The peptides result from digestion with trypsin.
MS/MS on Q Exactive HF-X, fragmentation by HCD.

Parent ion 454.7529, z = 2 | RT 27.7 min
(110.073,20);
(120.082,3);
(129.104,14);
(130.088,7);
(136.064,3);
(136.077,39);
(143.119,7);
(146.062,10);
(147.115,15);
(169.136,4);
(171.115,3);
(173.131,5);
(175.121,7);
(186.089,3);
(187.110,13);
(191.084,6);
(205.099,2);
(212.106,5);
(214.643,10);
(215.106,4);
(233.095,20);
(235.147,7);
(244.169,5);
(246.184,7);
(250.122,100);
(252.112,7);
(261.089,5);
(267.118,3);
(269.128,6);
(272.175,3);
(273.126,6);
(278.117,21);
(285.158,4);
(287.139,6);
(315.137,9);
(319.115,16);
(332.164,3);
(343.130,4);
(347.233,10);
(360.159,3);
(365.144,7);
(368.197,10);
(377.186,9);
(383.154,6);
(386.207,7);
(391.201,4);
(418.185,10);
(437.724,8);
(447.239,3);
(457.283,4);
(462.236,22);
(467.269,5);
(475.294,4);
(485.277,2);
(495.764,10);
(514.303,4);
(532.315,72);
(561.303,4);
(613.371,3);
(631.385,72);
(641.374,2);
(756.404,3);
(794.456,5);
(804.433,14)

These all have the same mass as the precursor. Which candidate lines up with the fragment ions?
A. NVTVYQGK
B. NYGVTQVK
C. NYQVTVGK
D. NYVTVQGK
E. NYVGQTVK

Best fit: E
Count of matched b and y ions: 2 for A, 6 for B, 4 for C, 6 for D and 9 for E.

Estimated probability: 99%
Peak assignments:
147.115	y1
246.184	y2
347.233	y3
475.294	y4
532.315	y5
631.385	y6
794.456	y7
278.117	b2
377.186	b3
129.104	y1-H2O
130.088	y1-NH3
457.283	y4-H2O
514.303	y5-H2O
613.371	y6-H2O
261.089	b2-NH3
360.159	b3-NH3
250.122	a2
186.089	int GQ
269.128	int GQT-H2O
285.158	int VGQ
287.139	int GQT
386.207	int VGQT
136.077	imm Y